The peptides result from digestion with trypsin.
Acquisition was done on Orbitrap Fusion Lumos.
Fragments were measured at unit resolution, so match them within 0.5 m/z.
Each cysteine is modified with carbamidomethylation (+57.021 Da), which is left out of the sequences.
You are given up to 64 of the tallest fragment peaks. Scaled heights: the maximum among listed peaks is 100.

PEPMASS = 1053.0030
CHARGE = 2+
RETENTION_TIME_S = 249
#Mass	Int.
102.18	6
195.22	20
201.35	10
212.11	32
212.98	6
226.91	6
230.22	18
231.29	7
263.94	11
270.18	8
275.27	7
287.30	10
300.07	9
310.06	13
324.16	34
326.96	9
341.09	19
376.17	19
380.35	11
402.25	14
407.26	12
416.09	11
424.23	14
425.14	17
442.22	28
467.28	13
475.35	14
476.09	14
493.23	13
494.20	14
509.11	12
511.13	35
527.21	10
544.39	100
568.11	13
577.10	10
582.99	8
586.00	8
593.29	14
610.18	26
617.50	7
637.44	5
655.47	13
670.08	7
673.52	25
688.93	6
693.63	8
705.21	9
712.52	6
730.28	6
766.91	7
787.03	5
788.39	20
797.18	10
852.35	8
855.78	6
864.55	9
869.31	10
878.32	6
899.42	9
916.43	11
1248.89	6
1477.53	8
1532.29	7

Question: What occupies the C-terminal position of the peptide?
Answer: The residue is lysine (K).

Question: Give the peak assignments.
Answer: 275.27 -> y2 +KK, 376.17 -> y3 +T, 544.39 -> y5 +PA, 673.52 -> y6 +E, 788.39 -> y7 +D, 688.93 -> y13^2, 212.11 -> b2 +NP, 341.09 -> b3 +E, 442.22 -> b4 +T, 655.47 -> y6-18, 899.42 -> y8-17, 730.28 -> y14-18^2, 195.22 -> b2-17, 324.16 -> b3-17, 424.23 -> b4-18, 425.14 -> b4-17, 511.13 -> b5-18, 610.18 -> b6-18, 916.43 -> y8 or a9

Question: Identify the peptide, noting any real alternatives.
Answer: NPETSVTQSSSAQDEPATKK, high

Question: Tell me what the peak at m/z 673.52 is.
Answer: The peak at m/z 673.52 is the ion y6, which here means the last 6 residues (EPATKK), charge 1+.

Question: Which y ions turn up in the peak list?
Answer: y2, y3, y5, y6, y7 and y13.